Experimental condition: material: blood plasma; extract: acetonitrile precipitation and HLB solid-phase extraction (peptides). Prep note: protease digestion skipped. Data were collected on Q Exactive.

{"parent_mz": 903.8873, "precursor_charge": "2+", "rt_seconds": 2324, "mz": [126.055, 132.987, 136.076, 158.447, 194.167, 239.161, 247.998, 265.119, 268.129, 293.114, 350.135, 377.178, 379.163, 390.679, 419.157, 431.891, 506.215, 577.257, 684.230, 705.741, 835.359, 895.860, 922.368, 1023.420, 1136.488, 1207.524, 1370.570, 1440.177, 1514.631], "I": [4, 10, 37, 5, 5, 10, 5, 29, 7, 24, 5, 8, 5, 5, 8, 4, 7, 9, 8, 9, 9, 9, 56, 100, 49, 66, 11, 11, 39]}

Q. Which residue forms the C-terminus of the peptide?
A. Aspartate, i.e. D.

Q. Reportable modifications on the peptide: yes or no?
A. No reportable modification.

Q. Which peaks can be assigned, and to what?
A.
- 377.178: y3+ +RSD
- 506.215: y4+ +E
- 577.257: y5+ +A
- 835.359: y7+ +EE
- 922.368: y8+ +S
- 1023.420: y9+ +T
- 1136.488: y10+ +L
- 1207.524: y11+ +A
- 1514.631: y14+ +GSY
- 293.114: b2+ +YE
- 350.135: b3+ +G
- 419.157: b4-H2O+
- 265.119: a2+
- 379.163: int. GSYA
- 136.076: immonium Y

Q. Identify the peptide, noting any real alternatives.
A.
  YEGSYALTSEEAERSD (very strong)

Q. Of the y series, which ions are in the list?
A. y3, y4, y5, y7, y8, y9, y10, y11 and y14.

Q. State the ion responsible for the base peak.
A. m/z 1023.420, ion y9+, the last 9 residues (TSEEAERSD), charge 1+.

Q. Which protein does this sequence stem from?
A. Caveolae-associated protein 2 (CAVIN2, O95810), residues 395 to 410.

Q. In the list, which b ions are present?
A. b2 and b3.